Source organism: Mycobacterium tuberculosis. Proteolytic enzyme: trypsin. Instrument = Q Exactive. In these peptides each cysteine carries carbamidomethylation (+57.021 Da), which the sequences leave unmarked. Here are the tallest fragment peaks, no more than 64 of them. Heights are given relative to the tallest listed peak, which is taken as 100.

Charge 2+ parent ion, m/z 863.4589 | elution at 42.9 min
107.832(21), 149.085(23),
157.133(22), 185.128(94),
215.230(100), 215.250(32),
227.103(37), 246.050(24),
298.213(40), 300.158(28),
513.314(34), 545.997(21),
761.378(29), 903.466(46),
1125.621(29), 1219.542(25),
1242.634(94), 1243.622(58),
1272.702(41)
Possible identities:
1. ALLADPEIAASQATAQR 0.90
Modifications: none
Calculated mass: 1724.9057 Da
Mass error: -1.4 ppm
Matched intensity: 49%
Cleavages seen: 5 of 16
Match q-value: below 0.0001
Neutral mass: 1724.903 Da
Order not shown by the fragments: A1-L2, A4-D5, P6-I8, S11-R17
Matched peaks:
y12 1242.634
b2 185.128
y9 903.466
b3 298.213
int. PE 227.103
y7 761.378
int. LAD 300.158
a2 157.133